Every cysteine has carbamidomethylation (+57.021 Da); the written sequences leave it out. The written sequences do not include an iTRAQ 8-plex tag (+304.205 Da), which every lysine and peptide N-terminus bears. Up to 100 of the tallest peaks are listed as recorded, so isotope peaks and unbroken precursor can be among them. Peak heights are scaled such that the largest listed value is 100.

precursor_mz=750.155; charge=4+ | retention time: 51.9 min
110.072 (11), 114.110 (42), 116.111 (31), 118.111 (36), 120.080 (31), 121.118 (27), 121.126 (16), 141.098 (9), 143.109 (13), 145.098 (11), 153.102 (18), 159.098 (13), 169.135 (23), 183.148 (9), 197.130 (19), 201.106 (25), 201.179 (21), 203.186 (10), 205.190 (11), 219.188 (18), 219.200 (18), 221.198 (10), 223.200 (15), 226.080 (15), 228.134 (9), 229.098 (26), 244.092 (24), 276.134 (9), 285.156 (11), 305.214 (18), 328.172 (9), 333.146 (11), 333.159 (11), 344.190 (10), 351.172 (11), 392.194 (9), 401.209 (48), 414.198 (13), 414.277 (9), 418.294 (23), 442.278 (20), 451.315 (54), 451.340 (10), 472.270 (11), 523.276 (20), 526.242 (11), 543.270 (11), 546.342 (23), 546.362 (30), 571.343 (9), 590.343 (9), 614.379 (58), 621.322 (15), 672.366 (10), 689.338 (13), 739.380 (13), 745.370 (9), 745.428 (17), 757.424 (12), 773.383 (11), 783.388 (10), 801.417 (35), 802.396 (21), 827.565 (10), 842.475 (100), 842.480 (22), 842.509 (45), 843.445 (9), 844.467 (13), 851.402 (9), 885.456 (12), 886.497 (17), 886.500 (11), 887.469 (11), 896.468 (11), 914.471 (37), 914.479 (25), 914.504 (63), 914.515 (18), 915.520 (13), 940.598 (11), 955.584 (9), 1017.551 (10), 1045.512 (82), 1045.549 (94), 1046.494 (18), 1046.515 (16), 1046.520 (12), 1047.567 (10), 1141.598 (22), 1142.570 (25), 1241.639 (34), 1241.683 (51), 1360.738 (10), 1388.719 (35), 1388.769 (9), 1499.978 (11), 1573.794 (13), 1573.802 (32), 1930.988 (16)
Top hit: HETEIMPVFQGLNELIPMYK 99%
Molecular formula: C123[13C]14H217N31[15N]2O37S2
Calculated mass: 2996.5965 Da
Explained intensity: 43%
Bonds covered: 13 of 19
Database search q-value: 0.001
From protein: Aminopeptidase (ERAP1, A0ABI7WVQ6)
Protein positions: 702-721
Organism: Felis catus
Measured neutral mass: 2996.591 Da
Fragment annotation: 842.475 [y4], 1045.512 [b6], 614.379 [y2], 451.315 [y1], 401.209 [b4^2], 114.110 [reporter ion], 118.111 [reporter ion], 801.417 [b4], 1388.719 [b9], 1241.639 [b8], 1573.802 [b11], 116.111 [reporter ion], 121.118 [reporter ion], 1142.570 [b7], 914.479 [b5], 442.278 [b1], 523.276 [b6^2], 305.214 [tag ion], 745.428 [y3], 886.497 [a5], 1046.515 [b6 iso1], 621.322 [b8^2], 414.198 [int. GLNE], 110.072 [imm. H], 896.468 [b5-18], 285.156 [int. GLN], 672.366 [b3], 783.388 [b4-18], 414.277 [a1], 328.172 [int. MPV], 590.343 [y7-18^2], 392.194 [b4-18^2]

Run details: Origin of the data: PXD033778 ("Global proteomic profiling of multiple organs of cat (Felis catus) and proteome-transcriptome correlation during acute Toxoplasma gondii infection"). The sample originates from Felis catus. Conditions of this sample: time: 7 days post-infection. Digest: trypsin. Acquisition instrument: TripleTOF 5600.